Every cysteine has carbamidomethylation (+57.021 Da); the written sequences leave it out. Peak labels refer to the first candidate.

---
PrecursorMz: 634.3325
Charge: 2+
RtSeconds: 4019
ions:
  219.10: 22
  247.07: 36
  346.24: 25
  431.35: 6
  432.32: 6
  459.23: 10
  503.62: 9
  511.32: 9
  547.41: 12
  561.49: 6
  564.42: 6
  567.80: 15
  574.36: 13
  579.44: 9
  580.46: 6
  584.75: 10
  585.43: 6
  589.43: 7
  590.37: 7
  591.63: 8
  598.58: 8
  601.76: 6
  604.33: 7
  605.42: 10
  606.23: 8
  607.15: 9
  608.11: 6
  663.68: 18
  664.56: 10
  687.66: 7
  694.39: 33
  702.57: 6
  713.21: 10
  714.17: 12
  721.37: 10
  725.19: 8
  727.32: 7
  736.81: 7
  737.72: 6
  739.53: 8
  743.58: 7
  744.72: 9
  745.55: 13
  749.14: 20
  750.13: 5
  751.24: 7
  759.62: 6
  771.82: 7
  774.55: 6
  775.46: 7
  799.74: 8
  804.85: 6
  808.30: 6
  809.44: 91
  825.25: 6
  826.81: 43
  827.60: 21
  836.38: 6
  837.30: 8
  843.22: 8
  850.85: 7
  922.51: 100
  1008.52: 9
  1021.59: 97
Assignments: [(922.51, "y8"), (1021.59, "y9"), (809.44, "y7"), (247.07, "b2"), (694.39, "y6"), (346.24, "b3"), (219.10, "a2"), (574.36, "b5"), (547.41, "y5"), (721.37, "b6"), (459.23, "b4"), (584.75, "y10++"), (511.32, "y9++"), (1008.52, "b9"), (836.38, "b7"), (432.32, "y4"), (431.35, "a4")]
Likeliest peptide: VFVLDFDGDIK 0.99
PTMs: none; Calculated mass: 1266.6496 Da; Explained intensity: 54%; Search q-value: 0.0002

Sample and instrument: Protease: trypsin. Low-resolution MS/MS; allow 0.5 m/z on fragment masses.